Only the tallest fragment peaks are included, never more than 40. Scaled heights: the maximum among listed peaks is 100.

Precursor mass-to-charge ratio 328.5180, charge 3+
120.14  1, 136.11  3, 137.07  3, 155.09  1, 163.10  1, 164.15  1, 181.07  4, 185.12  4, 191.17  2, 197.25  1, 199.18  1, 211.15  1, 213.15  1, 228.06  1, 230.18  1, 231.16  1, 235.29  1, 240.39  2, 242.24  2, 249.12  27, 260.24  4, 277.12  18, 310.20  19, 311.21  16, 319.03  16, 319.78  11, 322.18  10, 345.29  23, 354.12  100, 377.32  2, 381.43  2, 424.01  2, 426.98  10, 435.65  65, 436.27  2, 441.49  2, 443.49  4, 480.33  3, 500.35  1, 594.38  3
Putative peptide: LYINHTSK[Label:13C(6)15N(2)]
Match probability: 0.99
Elemental formula: C38[13C]6H70N10[15N]2O13 | Mass error: -0.6 ppm | Explained intensity: 67% | Bond coverage: 4 of 7 | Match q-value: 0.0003 | Protein match: Uncharacterized protein (NWMN_0685, A0A0H3K7J3) | Precursor neutral mass: 982.532 Da
Fragment matches:
120.14  1 n/a, 136.11  3 imm Y, 137.07  3 n/a, 155.09  1 n/a, 163.10  1 n/a, 164.15  1 n/a, 181.07  4 n/a, 185.12  4 n/a, 191.17  2 n/a, 197.25  1 n/a, 199.18  1 n/a, 211.15  1 n/a, 213.15  1 n/a, 228.06  1 n/a, 230.18  1 n/a, 231.16  1 n/a, 235.29  1 n/a, 240.39  2 n/a, 242.24  2 n/a, 249.12  27 a2, 260.24  4 n/a, 277.12  18 b2, 310.20  19 n/a, 311.21  16 n/a, 319.03  16 n/a, 319.78  11 n/a, 322.18  10 n/a, 345.29  23 y6-H2O++, 354.12  100 y6++, 377.32  2 n/a, 381.43  2 n/a, 424.01  2 n/a, 426.98  10 y7-H2O++, 435.65  65 y7++, 436.27  2 n/a, 441.49  2 n/a, 443.49  4 n/a, 480.33  3 y4, 500.35  1 n/a, 594.38  3 y5

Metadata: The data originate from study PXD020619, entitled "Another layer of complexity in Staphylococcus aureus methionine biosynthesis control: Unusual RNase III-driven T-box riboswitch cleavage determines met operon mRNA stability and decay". Sampled organism(s): Staphylococcus aureus subsp. aureus str. Newman. Sample conditions: strain: Newman; material: cells; medium: chemically defined medium without methionine; treatment: methionine addition after methionine deprivation; dose: 10 mM methionine. The peptides result from digestion with trypsin. Fragments were measured at unit resolution, so match them within 0.5 m/z.